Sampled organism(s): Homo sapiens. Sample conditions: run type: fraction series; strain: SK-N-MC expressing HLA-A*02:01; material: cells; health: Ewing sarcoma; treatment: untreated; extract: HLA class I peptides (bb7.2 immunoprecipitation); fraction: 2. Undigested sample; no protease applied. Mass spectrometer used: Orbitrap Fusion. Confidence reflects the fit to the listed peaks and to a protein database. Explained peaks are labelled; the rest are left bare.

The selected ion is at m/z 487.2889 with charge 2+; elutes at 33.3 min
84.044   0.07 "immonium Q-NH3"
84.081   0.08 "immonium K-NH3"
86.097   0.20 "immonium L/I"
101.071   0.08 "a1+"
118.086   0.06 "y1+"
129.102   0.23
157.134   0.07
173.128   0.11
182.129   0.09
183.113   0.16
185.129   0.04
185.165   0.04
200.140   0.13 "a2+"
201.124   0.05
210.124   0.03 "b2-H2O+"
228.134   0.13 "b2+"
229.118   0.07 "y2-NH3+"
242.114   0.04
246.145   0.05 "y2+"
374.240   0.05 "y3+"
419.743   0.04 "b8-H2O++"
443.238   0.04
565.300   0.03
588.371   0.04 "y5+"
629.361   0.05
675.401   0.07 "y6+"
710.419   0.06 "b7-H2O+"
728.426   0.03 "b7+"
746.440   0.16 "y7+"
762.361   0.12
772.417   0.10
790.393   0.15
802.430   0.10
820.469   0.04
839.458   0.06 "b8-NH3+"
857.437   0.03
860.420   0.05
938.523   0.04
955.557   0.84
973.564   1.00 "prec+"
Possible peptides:
1. QVASTLKQV (prob. 0.99)
PTMs: none; Molecular formula: C42H76N12O14; Monoisotopic mass: 972.5604 Da; Intensity explained: 50%; Bond coverage: 6 of 8; Protein: Anaphase-promoting complex subunit 16 (ANAPC16, Q96DE5); Organism: Homo sapiens; Observed mass: 972.563 Da